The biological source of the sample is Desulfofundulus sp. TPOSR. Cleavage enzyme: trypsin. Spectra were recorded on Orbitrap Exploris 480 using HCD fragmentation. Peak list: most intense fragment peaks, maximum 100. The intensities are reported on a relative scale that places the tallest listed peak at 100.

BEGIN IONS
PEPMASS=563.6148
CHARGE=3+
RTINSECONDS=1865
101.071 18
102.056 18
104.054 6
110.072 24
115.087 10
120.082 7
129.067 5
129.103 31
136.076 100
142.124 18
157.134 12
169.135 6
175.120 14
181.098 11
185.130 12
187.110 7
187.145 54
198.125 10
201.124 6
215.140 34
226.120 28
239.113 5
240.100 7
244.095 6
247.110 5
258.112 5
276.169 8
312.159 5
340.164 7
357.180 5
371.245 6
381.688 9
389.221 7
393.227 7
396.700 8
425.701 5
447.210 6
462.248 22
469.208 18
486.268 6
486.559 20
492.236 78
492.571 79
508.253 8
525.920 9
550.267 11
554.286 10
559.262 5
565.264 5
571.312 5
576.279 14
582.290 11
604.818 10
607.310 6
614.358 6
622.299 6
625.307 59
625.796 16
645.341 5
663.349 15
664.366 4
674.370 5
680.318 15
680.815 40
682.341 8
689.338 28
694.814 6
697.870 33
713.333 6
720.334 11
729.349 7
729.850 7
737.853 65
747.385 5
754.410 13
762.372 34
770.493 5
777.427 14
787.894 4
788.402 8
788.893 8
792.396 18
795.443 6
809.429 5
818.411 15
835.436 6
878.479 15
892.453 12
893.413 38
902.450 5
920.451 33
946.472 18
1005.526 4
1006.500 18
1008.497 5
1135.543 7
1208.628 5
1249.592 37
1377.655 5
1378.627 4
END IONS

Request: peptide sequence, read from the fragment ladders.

Taking the precursor at m/z 563.6148 with its charge of 3+, we get a neutral mass of 1687.823 Da.

y ions read from the C-terminal end; the starting point is water plus a proton (19.018):
y1 175.120: +156.102 = R
y2 276.169: +101.049 = T
y3 462.248: +186.079 = W
y4 625.307: +163.059 = Y
y5 762.372: +137.065 = H
y6 893.413: +131.041 = M
y7 1006.500: +113.087 = L/I
y8 1135.543: +129.043 = E
y9 1249.592: +114.049 = N
y10 1377.655: +128.063 = Q
Beyond the last y ion, up to the whole peptide (MH+): 311.17 = unidentified residues

These steps get as far as <311.17>QNELMHYWTR, leaving the gaps open. Read L as L or I.

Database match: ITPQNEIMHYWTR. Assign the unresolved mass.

- ITP: calculated 311.185, observed 311.17
Its calculated mass is 1687.814 Da, and the precursor gives 1687.823.

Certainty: 0.99
Annotated peaks: 101.071 -> imm Q | 102.056 -> imm E | 104.054 -> imm M | 110.072 -> imm H | 136.076 -> imm Y | 175.120 -> y1 | 187.145 -> a2 | 198.125 -> internal-PQ-CO | 215.140 -> b2 | 226.120 -> internal-PQ | 244.095 -> internal-NE | 276.169 -> y2 | 340.164 -> internal-PQN | 357.180 -> internal-NEI | 381.688 -> y5++ | 447.210 -> y6++ | 462.248 -> y3 | 469.208 -> internal-PQNE | 492.236 -> y11+++ | 492.571 -> y11+++ isotope | 525.920 -> y12+++ | 582.290 -> internal-PQNEI | 625.307 -> y4 | 680.318 -> y10-H2O++ | 680.815 -> y10-NH3++ | 713.333 -> internal-PQNEIM | 737.853 -> y11++ | 762.372 -> y5 | 893.413 -> y6 | 1006.500 -> y7 | 1135.543 -> y8 | 1249.592 -> y9 | 1377.655 -> y10